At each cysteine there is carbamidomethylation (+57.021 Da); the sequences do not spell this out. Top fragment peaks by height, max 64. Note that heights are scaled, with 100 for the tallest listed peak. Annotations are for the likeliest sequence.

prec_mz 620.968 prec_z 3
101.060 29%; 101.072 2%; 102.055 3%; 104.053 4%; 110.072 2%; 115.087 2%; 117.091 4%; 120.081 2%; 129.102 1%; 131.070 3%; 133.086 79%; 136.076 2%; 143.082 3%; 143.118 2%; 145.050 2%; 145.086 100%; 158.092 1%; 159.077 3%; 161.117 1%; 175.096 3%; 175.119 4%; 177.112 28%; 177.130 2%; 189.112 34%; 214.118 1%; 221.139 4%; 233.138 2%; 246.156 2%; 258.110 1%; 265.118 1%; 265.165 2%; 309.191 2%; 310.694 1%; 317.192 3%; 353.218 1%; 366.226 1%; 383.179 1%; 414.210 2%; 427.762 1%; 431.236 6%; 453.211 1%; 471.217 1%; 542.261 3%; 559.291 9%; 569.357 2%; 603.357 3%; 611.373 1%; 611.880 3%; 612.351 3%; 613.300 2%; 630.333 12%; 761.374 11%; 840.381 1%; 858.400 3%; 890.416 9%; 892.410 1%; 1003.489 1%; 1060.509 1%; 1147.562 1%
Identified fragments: 175.119 y1 +R; 246.156 y2 +A; 317.192 y3 +A; 431.236 y4 +N; 559.291 y5 +Q; 630.333 y6 +A; 761.374 y7 +M; 890.416 y8 +E; 1003.489 y9 +L; 1060.509 y10 +G; 1147.562 y11 +S; 143.082 b2 +AA; 258.110 b3 +N(deam); 542.261 b7; 613.300 b8 +A; 858.400 b11 +TSG; 158.092 y1-NH3; 414.210 y4-NH3; 840.381 b11-H2O; 115.087 a2; 101.072 immonium Q; 102.055 immonium E; 104.053 immonium M
Likeliest peptide: AAN(deam)AGGVATSGLEMAQNAAR 0.98
Calculated mass: 1859.8796 Da
Bonds covered: 15 of 19
Measured neutral mass: 1859.882 Da

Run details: The digest was prepared with trypsin. Fragmentation by HCD; spectra measured on Q Exactive HF.